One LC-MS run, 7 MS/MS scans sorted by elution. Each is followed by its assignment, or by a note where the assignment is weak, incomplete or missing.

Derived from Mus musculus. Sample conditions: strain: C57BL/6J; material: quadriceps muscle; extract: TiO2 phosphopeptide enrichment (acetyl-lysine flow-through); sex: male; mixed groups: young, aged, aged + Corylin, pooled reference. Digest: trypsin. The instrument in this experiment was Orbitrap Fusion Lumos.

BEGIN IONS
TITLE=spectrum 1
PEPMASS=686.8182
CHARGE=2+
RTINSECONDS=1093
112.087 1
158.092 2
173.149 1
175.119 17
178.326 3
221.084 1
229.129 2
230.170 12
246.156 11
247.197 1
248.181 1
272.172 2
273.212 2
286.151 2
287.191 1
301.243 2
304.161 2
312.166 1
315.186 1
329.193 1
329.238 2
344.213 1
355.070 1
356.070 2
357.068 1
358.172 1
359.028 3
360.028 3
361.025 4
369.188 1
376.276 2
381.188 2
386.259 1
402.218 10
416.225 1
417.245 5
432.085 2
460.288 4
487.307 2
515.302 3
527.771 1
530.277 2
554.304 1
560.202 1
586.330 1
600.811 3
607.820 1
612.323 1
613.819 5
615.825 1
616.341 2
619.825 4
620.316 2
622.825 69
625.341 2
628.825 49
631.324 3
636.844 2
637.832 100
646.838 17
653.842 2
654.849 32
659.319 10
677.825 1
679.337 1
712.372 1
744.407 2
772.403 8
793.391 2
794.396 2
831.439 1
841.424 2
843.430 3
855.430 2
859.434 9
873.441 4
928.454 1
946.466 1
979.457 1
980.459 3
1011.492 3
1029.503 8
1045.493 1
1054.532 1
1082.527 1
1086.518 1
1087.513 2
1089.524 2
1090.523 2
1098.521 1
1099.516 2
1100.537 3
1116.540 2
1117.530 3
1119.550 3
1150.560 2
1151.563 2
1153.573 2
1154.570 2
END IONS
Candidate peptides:
  [+229.1629]-GDQELSST[+79.9663]AR: very likely, 90%
  [+229.1629]-GDQELSS[+79.9663]TAR: long shot, 10%
Same sequence; the site is what is uncertain.
Ions assigned, assuming the first:
112.087,immonium R-NH3
158.092,y1-NH3
175.119,y1
229.129,y2-NH3
230.170,tag ion
246.156,y2
287.191,b1
329.193,y3-H3PO4
402.218,b2
416.225,y4-H3PO4
530.277,b3
616.341,y6-H3PO4
631.324,a4
637.832,precursor-H3PO4++
659.319,b4
744.407,a5
772.403,b5
831.439,a6
841.424,b6-H2O
859.434,b6
873.441,y8-H3PO4
928.454,b7-H2O
946.466,b7
1029.503,b8-H3PO4
1100.537,b9-H3PO4

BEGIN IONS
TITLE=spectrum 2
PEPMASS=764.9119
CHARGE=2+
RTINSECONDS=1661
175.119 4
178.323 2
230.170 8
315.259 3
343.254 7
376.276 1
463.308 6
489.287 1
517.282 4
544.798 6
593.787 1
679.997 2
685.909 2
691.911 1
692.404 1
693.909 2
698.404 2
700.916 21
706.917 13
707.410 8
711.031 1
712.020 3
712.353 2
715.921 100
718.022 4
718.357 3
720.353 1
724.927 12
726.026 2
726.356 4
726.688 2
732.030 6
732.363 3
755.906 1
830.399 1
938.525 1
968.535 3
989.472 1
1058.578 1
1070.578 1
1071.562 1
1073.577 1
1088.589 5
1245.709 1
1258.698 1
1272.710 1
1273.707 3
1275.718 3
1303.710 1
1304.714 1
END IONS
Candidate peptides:
  [+229.1629]-LPS[+79.9663]SRTDSK[+229.1629]: long shot, 30%
  [+229.1629]-LPSSRT[+79.9663]DSK[+229.1629]: long shot, 30%
  [+229.1629]-LPSS[+79.9663]RTDSK[+229.1629]: long shot, 25%
Same sequence; the site is what is uncertain.
Ions assigned, assuming the first:
230.170,tag ion
315.259,a1
343.254,b1
376.276,y1
463.308,y2
544.798,y8-H3PO4++
593.787,y8++
715.921,precursor-H3PO4++
755.906,precursor-H2O++
968.535,b7-H3PO4
1088.589,y8-H3PO4

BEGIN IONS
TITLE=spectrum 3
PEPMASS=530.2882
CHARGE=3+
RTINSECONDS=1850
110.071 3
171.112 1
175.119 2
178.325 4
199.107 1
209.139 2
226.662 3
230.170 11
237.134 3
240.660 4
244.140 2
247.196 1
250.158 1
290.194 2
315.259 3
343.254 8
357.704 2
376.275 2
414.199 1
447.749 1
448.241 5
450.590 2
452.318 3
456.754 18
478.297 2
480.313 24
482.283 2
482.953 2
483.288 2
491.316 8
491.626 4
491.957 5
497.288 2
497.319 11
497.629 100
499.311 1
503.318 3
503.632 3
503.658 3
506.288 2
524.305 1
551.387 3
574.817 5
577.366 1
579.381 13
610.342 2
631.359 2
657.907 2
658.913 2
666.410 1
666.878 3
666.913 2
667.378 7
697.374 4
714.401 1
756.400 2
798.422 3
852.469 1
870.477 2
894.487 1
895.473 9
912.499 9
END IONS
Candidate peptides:
  [+229.1629]-LHVPTSQVRS[+79.9663]R: very likely, 95%
Ions assigned:
110.071,immonium H
171.112,internal PT-CO
175.119,y1
199.107,internal PT
209.139,internal HV-CO
230.170,tag ion
237.134,internal HV
240.660,b2++
244.140,y2-H3PO4
250.158,y4-H3PO4++
290.194,b3++
315.259,a1
343.254,b1
357.704,y6-H3PO4++
414.199,internal PTSQ
452.318,a2
456.754,y8-H3PO4++
480.313,b2
497.629,precursor-H3PO4+++
499.311,y4-H3PO4
506.288,y9-H3PO4++
551.387,a3
574.817,y10-H3PO4++
579.381,b3
714.401,y6-H3PO4
912.499,y8-H3PO4

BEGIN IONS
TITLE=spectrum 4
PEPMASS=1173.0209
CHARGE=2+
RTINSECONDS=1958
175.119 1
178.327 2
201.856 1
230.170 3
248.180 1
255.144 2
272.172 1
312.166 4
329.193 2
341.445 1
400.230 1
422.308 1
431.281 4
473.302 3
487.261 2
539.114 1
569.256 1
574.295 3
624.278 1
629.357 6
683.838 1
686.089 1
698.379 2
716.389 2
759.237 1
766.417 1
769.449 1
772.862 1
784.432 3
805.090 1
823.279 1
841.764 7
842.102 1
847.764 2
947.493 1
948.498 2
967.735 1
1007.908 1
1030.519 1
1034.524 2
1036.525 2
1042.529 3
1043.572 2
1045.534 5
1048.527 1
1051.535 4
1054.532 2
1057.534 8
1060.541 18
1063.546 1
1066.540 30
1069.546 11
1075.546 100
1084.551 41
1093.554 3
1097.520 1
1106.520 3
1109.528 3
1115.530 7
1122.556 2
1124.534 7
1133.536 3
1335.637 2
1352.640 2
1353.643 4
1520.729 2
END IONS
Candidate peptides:
  [+229.1629]-SRSS[+79.9663]S[+79.9663]VGSSSSYPISSAGPR: long shot, 15%
  [+229.1629]-SRSS[+79.9663]SVGSSS[+79.9663]SYPISSAGPR: long shot, 10%
  [+229.1629]-SRSS[+79.9663]SVGSS[+79.9663]SSYPISSAGPR: long shot, 10%
  [+229.1629]-SRSS[+79.9663]SVGS[+79.9663]SSSYPISSAGPR: long shot, 10%
  anything else: toss-up, 55%
Same sequence; the site is what is uncertain.
Ions assigned, assuming the first:
175.119,y1
230.170,tag ion
255.144,y2-NH3
272.172,y2
312.166,y3-NH3
329.193,y3
400.230,y4
473.302,b2
487.261,y5
574.295,y6
629.357,b4-H3PO4
766.417,y8-H2O
784.432,y8
947.493,y9
948.498,y9 13C
1034.524,y10
1352.640,y14
1520.729,y16-H3PO4

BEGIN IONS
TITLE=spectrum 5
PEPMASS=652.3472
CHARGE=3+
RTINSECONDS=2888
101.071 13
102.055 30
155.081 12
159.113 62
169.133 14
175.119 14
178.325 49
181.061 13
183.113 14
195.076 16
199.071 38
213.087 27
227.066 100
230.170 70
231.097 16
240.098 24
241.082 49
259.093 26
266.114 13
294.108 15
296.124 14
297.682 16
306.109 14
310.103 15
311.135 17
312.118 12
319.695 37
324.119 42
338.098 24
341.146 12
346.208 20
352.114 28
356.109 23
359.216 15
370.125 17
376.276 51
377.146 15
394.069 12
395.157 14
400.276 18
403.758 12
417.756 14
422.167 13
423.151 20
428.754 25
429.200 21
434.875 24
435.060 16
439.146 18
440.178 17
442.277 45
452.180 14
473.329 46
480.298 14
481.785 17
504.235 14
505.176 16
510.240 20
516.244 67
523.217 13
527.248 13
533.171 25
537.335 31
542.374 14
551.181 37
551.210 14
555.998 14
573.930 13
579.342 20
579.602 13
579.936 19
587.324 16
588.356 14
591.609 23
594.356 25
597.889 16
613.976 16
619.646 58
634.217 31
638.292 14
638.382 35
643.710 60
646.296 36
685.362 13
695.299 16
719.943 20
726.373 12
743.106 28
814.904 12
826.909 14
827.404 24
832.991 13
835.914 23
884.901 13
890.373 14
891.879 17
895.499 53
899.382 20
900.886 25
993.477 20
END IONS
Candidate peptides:
  [+229.1629]-GLHTPVQPLSSS[+79.9663]PGLR: likely, 70%
  [+229.1629]-GLHTPVQPLSS[+79.9663]SPGLR: long shot, 10%
  [+229.1629]-GLHTPVQPLS[+79.9663]SSPGLR: long shot, 10%
Same sequence; the site is what is uncertain.
Ions assigned, assuming the first:
101.071,immonium Q
175.119,y1
230.170,tag ion
319.695,b4++
359.216,b5-H2O++
400.276,b2
417.756,b6++
442.277,y4
481.785,b7++
537.335,b3
638.382,b4
685.362,y7-H3PO4
895.499,y9-H3PO4
993.477,y9

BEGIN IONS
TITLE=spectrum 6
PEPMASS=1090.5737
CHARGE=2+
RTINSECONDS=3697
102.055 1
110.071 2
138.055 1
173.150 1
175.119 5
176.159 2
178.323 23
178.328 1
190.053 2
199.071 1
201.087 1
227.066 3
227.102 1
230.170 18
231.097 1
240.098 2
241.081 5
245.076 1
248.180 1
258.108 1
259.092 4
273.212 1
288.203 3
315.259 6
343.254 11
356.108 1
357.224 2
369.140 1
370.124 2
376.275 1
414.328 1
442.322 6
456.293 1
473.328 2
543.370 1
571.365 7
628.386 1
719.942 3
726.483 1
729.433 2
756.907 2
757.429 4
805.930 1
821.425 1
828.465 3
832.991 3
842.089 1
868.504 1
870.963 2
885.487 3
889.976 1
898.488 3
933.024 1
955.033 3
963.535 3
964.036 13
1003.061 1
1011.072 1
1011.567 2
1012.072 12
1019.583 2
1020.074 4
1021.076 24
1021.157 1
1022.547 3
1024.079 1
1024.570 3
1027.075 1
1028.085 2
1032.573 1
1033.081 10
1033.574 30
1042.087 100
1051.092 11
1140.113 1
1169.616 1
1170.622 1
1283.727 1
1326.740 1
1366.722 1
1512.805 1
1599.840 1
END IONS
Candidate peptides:
  [+229.1629]-LVEGEAGHFLTSRVS[+79.9663]LR: very likely, 95%
Ions assigned:
102.055,immonium E
110.071,immonium H
175.119,y1
230.170,tag ion
288.203,y2
315.259,a1
343.254,b1
357.224,y3-H3PO4
414.328,a2
442.322,b2
456.293,y4-H3PO4
543.370,a3
571.365,b3
628.386,b4
729.433,a5
757.429,b5
828.465,b6
885.487,b7
1022.547,b8
1169.616,b9
1170.622,b9 13C

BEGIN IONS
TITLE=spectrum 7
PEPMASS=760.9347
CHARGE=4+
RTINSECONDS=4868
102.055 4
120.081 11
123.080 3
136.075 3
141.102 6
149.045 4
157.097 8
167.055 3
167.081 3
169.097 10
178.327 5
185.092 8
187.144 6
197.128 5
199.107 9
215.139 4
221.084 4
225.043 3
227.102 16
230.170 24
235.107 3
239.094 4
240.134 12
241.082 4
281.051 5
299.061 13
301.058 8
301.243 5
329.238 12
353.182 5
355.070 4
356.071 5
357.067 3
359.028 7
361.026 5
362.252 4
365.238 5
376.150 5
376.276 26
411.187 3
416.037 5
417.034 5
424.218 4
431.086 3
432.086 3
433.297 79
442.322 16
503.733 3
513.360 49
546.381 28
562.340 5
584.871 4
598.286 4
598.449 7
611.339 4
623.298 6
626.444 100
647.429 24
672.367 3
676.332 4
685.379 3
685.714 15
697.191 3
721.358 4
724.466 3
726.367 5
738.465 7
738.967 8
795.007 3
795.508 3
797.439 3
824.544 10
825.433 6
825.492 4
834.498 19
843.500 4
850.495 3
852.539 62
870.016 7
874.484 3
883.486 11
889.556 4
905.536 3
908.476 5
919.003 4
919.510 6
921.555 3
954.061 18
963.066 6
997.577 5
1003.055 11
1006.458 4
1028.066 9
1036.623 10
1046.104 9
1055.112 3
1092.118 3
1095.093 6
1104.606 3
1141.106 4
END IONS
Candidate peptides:
  [+229.1629]-VLALPEPSPAAPTLRS[+79.9663]ELELTLGK[+229.1629]: likely, 65%
  [+229.1629]-VLALPEPSPAAPT[+79.9663]LRSELELTLGK[+229.1629]: long shot, 35%
Same sequence; the site is what is uncertain.
Ions assigned, assuming the first:
102.055,immonium E
141.102,internal PA-CO
157.097,internal PS-CO
167.081,internal PS-H2O
169.097,internal PA
185.092,internal PS
187.144,internal TL-CO
197.128,internal TL-H2O
199.107,internal PT
215.139,internal TL
227.102,internal PE
230.170,tag ion
240.134,internal PAA
301.243,a1
329.238,b1
353.182,internal PSPA
376.276,y1
411.187,internal PEPS
424.218,internal PSPAA
433.297,y2
442.322,b2
513.360,b3
546.381,y3
598.449,a4
626.444,b4
647.429,y4
824.544,a6
834.498,y13-H3PO4++
852.539,b6
870.016,y14-H3PO4++
874.484,y13-H2O++
883.486,y13++
889.556,y6
905.536,y15-H3PO4++
919.003,y14++
919.510,y14++ 13C
954.061,y16-H3PO4++
997.577,y17-H3PO4++
1003.055,y16++
1036.623,b8
1046.104,y18-H3PO4++
1092.118,b19-H3PO4++
1095.093,y18++
1141.106,b19++